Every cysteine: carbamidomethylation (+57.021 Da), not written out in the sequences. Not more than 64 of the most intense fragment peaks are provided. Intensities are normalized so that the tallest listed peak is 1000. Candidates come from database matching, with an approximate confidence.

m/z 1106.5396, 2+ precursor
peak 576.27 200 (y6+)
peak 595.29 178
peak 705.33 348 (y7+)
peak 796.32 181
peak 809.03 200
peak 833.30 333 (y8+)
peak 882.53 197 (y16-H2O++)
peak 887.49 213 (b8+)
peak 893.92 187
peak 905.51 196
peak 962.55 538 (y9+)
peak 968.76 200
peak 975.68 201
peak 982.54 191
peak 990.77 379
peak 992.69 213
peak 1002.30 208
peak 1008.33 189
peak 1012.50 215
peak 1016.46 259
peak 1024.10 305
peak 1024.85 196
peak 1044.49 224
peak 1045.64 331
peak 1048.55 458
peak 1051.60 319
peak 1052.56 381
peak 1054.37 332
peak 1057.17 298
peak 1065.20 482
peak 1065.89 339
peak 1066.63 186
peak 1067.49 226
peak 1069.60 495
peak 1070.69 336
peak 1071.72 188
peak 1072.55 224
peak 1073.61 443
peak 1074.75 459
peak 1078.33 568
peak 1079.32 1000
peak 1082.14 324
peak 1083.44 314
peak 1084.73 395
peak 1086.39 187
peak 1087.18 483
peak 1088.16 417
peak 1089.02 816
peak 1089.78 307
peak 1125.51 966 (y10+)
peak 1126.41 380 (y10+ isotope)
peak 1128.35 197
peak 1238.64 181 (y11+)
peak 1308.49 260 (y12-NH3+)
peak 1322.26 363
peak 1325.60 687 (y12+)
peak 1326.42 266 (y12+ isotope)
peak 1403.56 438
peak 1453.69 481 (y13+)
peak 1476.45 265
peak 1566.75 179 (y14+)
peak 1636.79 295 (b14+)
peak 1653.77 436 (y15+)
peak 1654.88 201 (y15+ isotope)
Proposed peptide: SETLQSLQSIYEQESGGLSR, probability 99%
Mods: none; Elemental formula: C92H150N26O37; Theoretical neutral mass: 2211.0655 Da; Precursor error: -0.4 ppm; Bond coverage: 10 of 19; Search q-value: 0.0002; Neutral mass: 2211.065 Da

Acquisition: enzyme=trypsin. Spectra were acquired by CID fragmentation. Fragment masses are of low resolution, good to about 0.5 m/z.